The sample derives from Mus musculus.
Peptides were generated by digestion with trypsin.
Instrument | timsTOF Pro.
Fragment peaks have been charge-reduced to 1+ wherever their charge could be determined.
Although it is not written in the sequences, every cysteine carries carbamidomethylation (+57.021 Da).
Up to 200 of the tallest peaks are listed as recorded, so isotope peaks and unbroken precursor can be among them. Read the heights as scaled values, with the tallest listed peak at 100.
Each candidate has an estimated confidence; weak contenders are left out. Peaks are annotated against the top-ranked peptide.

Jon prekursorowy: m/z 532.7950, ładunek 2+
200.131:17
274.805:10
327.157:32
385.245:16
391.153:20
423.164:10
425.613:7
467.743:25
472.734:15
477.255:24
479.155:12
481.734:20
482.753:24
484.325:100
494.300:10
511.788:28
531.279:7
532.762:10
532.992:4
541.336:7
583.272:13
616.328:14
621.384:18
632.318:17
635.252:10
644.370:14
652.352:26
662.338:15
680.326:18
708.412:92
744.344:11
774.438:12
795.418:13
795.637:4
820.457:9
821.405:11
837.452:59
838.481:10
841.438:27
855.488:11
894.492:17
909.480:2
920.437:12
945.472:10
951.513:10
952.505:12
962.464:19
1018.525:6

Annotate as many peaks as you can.
484.325: y4, 708.412: y6, 837.452: y7, 467.743: y8-17(2+), 621.384: y5, 680.326: b6, 662.338: b6-18, 951.513: y8

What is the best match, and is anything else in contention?
#1 LNESHVLPR | very strong

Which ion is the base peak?
The m/z 484.325 peak is y4, meaning the last 4 residues (VLPR), charge 1+.